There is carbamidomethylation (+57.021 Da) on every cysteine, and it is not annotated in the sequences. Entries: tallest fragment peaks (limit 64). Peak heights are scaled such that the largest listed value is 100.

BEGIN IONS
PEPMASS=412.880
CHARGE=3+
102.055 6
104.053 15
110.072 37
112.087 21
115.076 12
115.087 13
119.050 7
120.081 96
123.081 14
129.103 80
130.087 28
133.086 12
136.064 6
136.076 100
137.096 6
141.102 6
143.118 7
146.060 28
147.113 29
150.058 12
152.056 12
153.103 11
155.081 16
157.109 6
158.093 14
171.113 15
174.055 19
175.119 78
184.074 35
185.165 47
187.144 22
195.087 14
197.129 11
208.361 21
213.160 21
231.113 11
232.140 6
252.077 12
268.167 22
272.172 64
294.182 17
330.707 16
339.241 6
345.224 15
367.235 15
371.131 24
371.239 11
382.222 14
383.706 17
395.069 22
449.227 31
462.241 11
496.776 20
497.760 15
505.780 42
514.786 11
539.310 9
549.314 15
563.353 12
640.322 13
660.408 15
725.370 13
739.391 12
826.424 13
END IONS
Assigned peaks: -
Proposed peptide: none found

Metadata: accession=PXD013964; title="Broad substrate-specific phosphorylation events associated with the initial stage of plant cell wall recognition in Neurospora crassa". The specimen is from Neurospora crassa. Sample details: strain: FGSC 2489; genotype: wild type; medium: Vogel's salts, pre-grown on 2% sucrose; treatment: no carbon; time: 1 hour; extract: IMAC phosphopeptide enrichment. Which instrument? Q Exactive.